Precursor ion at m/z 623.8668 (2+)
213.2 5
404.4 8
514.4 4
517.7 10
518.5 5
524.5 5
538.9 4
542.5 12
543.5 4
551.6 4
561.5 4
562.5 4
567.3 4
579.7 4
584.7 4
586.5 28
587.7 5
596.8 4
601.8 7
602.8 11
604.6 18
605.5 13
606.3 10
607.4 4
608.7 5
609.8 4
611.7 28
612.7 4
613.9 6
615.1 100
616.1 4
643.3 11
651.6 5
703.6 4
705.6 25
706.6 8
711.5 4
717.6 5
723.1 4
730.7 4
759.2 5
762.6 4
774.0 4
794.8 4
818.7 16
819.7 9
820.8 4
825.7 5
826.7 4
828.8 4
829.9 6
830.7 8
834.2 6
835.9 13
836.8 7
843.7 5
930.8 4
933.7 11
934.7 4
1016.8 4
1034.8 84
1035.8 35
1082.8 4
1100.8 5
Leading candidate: LVTDLTSISGLK [very high]
Elemental formula: C55H99N13O19 | Precursor error: +0.8 ppm | Bonds covered: 9 of 11 | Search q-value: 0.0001 | Measured neutral mass: 1245.719 Da | Order taken from the database: L1-V2, G10-L11
Fragment matches: 404.4 y4 | 514.4 a5 | 524.5 b5-H2O | 542.5 b5 | 543.5 b5 isotope | 586.5 y6-H2O | 587.7 y6-H2O isotope | 604.6 y6 | 615.1 parent-H2O(2+) | 705.6 y7 | 706.6 y7 isotope | 730.7 b7 | 818.7 y8 | 819.7 y8 isotope | 825.7 b8-H2O | 826.7 b8-H2O isotope | 843.7 b8 | 930.8 b9 | 933.7 y9 | 934.7 y9 isotope | 1016.8 y10-H2O | 1034.8 y10 | 1035.8 y10 isotope | 1082.8 b11-H2O | 1100.8 b11

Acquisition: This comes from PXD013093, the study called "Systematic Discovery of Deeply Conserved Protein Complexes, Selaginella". Sampled organism(s): Selaginella moellendorffii. Sample details: run type: fraction series; material: green tissue; extract: native protein extract, size exclusion chromatography; fraction: SEC fraction 26. The digestion used trypsin. Instrument: Orbitrap Fusion Lumos. Expect fragment mass errors of up to 0.5 m/z.